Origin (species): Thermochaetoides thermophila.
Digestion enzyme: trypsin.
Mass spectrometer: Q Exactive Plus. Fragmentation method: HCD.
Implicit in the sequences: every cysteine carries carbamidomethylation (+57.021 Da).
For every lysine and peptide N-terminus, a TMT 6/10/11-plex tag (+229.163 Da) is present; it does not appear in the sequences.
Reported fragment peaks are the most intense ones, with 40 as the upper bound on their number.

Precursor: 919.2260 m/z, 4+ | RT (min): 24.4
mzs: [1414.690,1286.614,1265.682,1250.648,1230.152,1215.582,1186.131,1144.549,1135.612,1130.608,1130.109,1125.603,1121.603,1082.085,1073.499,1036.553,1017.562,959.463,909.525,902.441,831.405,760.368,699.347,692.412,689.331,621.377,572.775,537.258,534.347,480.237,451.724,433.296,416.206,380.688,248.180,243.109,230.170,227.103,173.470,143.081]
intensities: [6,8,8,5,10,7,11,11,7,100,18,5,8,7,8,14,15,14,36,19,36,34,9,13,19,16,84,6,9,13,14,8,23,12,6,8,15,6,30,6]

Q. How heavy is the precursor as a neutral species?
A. In daltons, 3672.875, from (m/z − 1.00728) × 4.

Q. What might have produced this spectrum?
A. EDSGAAAAGNAAAQPQ(+0.98)SEPLKDVTNEASTGK
Probability correct: 90%

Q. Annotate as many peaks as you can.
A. 143.081 is internal AA, 227.103 is internal PQ(+0.98), 230.170 is whole tag, 243.109 is internal AGN, 433.296 is y2, 534.347 is y3, 621.377 is y4, 689.331 is b5, 692.412 is y5, 760.368 is b6, 831.405 is b7, 902.441 is b8, 909.525 is y13^2, 959.463 is b9, 1017.562 is y15^2, 1036.553 is y8, 1073.499 is b10, 1082.085 is y16^2, 1121.603 is y17-18^2, 1130.608 is y17^2, 1135.612 is y9, 1144.549 is b11, 1186.131 is y18-17^2, 1215.582 is b12, 1230.152 is y19^2, 1250.648 is y10, 1265.682 is y20^2, 1286.614 is b13, 1414.690 is b14

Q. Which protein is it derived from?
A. RRM domain-containing protein (CTHT_0034440, G0S6C7, Chaetomium thermophilum), residues 183 to 213.

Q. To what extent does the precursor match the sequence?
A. The calculated m/z equals 919.2245; accordingly, the error equals +1.7 ppm.

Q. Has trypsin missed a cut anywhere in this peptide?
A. 1 altogether: after K21.